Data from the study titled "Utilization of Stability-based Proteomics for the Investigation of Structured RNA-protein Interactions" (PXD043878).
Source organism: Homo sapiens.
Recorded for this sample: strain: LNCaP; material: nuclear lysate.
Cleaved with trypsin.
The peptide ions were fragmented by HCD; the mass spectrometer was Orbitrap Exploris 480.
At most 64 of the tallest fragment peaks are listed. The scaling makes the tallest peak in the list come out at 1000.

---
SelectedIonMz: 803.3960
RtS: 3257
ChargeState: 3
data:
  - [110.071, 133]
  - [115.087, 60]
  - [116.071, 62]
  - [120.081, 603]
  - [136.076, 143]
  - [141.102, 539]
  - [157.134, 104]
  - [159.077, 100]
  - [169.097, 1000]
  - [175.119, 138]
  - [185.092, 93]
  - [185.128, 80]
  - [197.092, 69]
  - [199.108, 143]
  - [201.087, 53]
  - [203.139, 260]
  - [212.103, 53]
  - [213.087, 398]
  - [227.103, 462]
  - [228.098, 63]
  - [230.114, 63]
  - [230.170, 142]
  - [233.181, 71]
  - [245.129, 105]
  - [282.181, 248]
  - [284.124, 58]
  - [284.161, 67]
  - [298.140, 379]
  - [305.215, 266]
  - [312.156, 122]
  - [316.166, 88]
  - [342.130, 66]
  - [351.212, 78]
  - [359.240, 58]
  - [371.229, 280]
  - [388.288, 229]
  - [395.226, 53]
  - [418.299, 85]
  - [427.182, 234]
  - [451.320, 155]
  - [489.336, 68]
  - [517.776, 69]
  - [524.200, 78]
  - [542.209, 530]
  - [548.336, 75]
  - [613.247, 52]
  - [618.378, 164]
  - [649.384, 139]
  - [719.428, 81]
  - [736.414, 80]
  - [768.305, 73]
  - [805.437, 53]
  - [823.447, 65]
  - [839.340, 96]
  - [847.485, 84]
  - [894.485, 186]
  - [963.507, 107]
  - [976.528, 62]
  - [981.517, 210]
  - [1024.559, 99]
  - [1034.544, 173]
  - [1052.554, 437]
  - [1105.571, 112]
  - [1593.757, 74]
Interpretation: TDK[TMTpro]SSASAPDVDDPEAFPALA 90%
Modifications: a TMTpro tag on K3; Elemental formula: C98[13C]7H163N23[15N]2O39; Theoretical neutral mass: 2407.1716 Da; Explained intensity: 48%; Bonds covered: 9 of 20; Organism: Homo sapiens; Order taken from the database: T1-K3, P9-D13, P14-F17, P18-A19, L20-A21
Fragment ions: [(203.139, "y2 +LA"), (371.229, "y4 +PA"), (649.384, "b3 +TDK[TMTpro]"), (736.414, "b4 +S"), (823.447, "b5 +S"), (894.485, "b6 +A"), (981.517, "b7 +S"), (1052.554, "b8 +A"), (1593.757, "b13"), (185.128, "y2-H2O"), (805.437, "b5-H2O"), (963.507, "b7-H2O"), (1034.544, "b8-H2O"), (517.776, "b8-H2O 2+"), (1024.559, "a8"), (212.103, "ASA-H2O internal"), (230.114, "ASA internal"), (282.181, "PAL internal"), (284.124, "APD internal"), (298.140, "PEA internal"), (312.156, "PDV internal"), (316.166, "AFP internal"), (342.130, "DPE internal"), (427.182, "PDVD internal"), (542.209, "PDVDD internal"), (120.081, "immonium F"), (305.215, "intact tag")]